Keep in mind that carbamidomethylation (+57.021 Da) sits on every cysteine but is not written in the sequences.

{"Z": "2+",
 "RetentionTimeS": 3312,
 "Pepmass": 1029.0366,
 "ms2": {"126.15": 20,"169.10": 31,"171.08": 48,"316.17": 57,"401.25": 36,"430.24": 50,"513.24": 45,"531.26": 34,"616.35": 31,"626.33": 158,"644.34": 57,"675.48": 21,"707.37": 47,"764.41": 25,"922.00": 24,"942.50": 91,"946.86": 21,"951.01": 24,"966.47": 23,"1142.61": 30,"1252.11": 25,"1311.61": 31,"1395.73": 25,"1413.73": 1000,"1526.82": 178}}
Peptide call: GGTPAFLPSSLSPQSSLPASR (90%)
PTMs: none; Molecular formula: C90H145N25O30; Monoisotopic mass: 2056.0589 Da; Error: -0.1 ppm; Intensity explained: 86%; Backbone bonds with an ion: 5 of 20; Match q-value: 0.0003; Species: Homo sapiens; Measured neutral mass: 2056.059 Da; Order not fixed by the main ion series: G1-F6, P8-S10, L11-S12, P13-L17, P18-R21
Assignments:
| m/z | ion |
|---|---|
| 169.10 | internal PA |
| 316.17 | y3-NH3 |
| 430.24 | y4 |
| 513.24 | b6-H2O |
| 531.26 | b6 |
| 616.35 | a7 |
| 626.33 | b7-H2O |
| 644.34 | b7 |
| 707.37 | y14++ |
| 942.50 | y9 |
| 1142.61 | y11 |
| 1395.73 | y14-H2O |
| 1413.73 | y14 |
| 1526.82 | y15 |

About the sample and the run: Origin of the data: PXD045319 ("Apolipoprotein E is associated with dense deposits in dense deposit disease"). Sample origin: Homo sapiens. The sample: material: laser-microdissected glomeruli (FFPE kidney biopsy). Proteins were cut into peptides with trypsin.